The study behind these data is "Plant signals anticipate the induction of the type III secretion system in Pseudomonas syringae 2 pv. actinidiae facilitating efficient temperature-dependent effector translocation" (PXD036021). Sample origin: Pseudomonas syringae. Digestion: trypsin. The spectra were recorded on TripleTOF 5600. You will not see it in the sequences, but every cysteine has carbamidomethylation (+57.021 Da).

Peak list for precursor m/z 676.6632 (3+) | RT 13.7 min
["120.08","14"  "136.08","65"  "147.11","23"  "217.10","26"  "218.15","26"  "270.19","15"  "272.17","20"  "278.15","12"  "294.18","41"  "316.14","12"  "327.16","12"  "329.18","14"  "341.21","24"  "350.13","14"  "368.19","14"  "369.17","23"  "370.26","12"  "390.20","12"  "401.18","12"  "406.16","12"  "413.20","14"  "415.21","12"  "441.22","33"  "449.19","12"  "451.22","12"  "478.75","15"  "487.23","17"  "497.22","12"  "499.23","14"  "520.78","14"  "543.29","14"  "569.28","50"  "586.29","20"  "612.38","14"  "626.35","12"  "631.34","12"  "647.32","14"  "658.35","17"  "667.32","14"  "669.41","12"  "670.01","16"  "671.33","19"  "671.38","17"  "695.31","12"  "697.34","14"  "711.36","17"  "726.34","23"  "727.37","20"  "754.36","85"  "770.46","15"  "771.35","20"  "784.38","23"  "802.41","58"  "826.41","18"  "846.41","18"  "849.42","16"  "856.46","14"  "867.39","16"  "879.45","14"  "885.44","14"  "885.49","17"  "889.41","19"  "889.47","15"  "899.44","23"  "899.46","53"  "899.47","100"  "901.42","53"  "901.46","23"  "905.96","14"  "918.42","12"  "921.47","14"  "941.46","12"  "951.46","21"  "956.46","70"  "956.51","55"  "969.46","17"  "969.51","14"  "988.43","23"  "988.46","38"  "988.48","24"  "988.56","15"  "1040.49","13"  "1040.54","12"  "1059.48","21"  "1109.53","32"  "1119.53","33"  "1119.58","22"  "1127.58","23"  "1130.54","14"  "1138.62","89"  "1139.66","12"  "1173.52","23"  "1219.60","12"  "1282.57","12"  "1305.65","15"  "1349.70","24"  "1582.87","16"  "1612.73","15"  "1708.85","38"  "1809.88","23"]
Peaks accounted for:
mz,ion
120.08,imm. F
136.08,imm. Y
147.11,y1
270.19,b3
278.15,y2
341.21,b4
369.17,y6-NH3++
441.22,y3
451.22,y7++
569.28,y4
697.34,y5
727.37,b8
754.36,y6
901.42,y7
951.46,b11-H2O
988.46,y8
1040.54,b12
1059.48,y9
1109.53,b13-H2O
1173.52,y10
1612.73,y15-H2O
Matches:
1) IGVAGPMTGANASFGQQYMK - very high, 99%
Molecular formula: C88H138N24O27S2 | Error: +3.6 ppm | Cleavages seen: 13 of 19 | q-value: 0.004